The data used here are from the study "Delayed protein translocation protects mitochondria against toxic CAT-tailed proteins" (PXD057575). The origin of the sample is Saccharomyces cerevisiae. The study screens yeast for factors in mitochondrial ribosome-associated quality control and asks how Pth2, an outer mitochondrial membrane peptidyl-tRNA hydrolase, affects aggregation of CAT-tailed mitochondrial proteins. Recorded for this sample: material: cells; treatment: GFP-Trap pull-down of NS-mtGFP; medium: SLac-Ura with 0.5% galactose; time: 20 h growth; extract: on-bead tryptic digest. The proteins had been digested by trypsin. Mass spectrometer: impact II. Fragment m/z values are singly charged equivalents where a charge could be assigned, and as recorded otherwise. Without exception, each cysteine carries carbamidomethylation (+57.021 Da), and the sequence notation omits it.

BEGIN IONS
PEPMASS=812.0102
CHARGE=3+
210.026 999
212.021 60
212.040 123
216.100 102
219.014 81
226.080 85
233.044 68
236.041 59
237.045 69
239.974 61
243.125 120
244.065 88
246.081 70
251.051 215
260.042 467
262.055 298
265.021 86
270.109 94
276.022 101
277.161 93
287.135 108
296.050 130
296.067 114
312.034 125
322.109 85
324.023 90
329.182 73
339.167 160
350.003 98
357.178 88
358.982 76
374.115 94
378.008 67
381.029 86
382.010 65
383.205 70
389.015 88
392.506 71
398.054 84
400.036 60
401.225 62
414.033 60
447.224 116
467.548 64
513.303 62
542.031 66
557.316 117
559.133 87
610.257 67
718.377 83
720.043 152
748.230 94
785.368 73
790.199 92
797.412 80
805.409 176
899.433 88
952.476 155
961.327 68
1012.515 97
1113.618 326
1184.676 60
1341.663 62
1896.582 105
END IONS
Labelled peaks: 718.38 y6, 805.41 y7, 952.48 y8
Top candidate: TQTGDDEDDVNEYFSTNNLEK
Assignment confidence: 60%
Neutral mass: 2433.009 Da